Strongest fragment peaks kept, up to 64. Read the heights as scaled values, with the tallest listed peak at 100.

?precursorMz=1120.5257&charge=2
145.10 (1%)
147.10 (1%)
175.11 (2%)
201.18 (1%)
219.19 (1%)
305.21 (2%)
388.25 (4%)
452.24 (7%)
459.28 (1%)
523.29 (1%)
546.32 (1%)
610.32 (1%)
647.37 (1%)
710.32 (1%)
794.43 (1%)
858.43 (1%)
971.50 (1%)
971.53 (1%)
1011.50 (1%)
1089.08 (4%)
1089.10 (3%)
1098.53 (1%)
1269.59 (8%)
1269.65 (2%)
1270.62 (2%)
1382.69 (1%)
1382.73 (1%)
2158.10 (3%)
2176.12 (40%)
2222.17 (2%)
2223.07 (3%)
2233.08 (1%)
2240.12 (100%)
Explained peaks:
710.32 y5+
858.43 b5+
971.50 b6+
1011.50 y8+
1098.53 y9+
1269.59 y11+
1382.69 y12+
Ranking:
  [+304.2054]-MACTFIGNSTSIQEMFR - very likely, 90%
PTMs: an iTRAQ 8-plex tag on the N-terminus
Calculated mass: 2239.0742 Da
Precursor mass error: -16.7 ppm
Bonds covered: 5 of 16
Precursor neutral mass: 2239.037 Da
Order not fixed by the main ion series: M1-F5, G7-N8, T10-I12, Q13-R17

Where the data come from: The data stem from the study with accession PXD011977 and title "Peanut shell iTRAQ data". Sample species: Arachis hypogaea. Sample details: run type: fraction series; material: shell; extract: high-pH reversed-phase peptide fraction; itraq channels: mixed treatment conditions. Proteins were subjected to digestion with trypsin. Acquisition instrument: TripleTOF 5600.